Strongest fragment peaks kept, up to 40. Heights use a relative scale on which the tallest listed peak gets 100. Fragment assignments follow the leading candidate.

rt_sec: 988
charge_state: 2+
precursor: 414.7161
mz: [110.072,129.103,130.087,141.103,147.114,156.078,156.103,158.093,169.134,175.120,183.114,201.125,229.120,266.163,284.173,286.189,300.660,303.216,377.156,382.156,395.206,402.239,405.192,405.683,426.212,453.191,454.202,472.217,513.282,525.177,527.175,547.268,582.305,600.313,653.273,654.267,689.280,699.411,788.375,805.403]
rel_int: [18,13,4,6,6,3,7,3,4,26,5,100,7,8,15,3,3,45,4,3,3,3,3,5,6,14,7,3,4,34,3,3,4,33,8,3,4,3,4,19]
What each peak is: y1 +K (147.114); y2 +H (284.173); y4 +TQ (513.282); y5 +S (600.313); y5 2+ (300.660); b2 +DI (229.120); y1-H2O (129.103); y1-NH3 (130.087); y2-H2O (266.163); y3-NH3 (395.206); y5-H2O (582.305); a2 (201.125); Imm-H (110.072)
Best hit: DISTQHK - 95%
Modified residues: none; Calculated monoisotopic mass: 827.4137 Da; Matched intensity: 48%; Protein match: Gcf1p (GCF1, Q59QB8); Location: 85-91; Protein's organism: Candida albicans; Neutral mass: 827.418 Da

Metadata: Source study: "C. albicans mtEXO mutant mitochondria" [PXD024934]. Sample organism: Candida albicans. Sample details: material: isolated mitochondria; extract: FASP trypsin digest. The protein sample was treated with trypsin for digestion. Instrument and fragmentation method: LTQ Orbitrap Elite, HCD.